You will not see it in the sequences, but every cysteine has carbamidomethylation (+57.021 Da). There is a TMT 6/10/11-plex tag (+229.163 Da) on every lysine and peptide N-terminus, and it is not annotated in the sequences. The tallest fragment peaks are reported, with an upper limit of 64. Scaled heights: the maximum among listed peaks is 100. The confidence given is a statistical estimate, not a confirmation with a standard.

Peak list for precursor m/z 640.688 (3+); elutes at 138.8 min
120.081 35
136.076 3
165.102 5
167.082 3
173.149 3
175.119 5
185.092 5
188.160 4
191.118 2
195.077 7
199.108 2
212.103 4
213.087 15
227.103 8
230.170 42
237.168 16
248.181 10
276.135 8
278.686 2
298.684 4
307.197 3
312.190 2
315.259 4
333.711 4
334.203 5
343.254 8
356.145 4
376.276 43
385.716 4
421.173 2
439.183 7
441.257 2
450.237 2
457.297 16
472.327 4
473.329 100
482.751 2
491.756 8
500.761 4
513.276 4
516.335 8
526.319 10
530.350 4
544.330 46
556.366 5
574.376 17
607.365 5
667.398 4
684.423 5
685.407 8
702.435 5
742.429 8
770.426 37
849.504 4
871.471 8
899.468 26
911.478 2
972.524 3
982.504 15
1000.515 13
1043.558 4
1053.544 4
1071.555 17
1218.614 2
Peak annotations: y1 (376.276), y2 (473.329), y2++ (237.168), y3 (574.376), y4 (702.435), y5 (849.504), b1 (343.254), b2 (457.297), b3 (544.330), b5 (770.426), b6 (899.468), b7 (1000.515), b8 (1071.555), b9 (1218.614), y3-H2O (556.366), y3-H2O++ (278.686), y4-H2O (684.423), y4-NH3 (685.407), b3-H2O (526.319), b7-H2O (982.504), b8-H2O (1053.544), a1 (315.259), a3 (516.335), a5 (742.429), a6 (871.471), a7 (972.524), a8 (1043.558), int SP-H2O (167.082), int SP (185.092), int TP (199.108), int PE (227.103), int FQ (276.135), int PEE (356.145), imm F (120.081), whole tag (230.170)
Proposed sequence: LNSPEETAFQTPK - 0.99
Calculated mass: 1919.0406 Da
Protein: Nucleoporin NDC1 (NDC1, Q9BTX1)
Protein positions: 404-416
Species: Homo sapiens
Observed mass: 1919.042 Da
Stretches of unproven order: P4-E5

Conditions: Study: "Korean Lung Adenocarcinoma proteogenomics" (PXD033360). The biological material was derived from Homo sapiens. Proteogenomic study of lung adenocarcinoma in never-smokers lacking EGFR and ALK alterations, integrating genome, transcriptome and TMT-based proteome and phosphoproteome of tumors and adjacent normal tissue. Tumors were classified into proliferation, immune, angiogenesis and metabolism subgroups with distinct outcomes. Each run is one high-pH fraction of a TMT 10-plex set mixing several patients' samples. Recorded for this sample: material: lung tissue; clinical group: never-smoker lung adenocarcinoma without EGFR or ALK alteration; extract: tryptic peptides, high-pH reversed-phase fraction, global proteome; fraction: 15. The sample was digested using trypsin. The mass spectrometer used was Q Exactive, with HCD as the fragmentation method.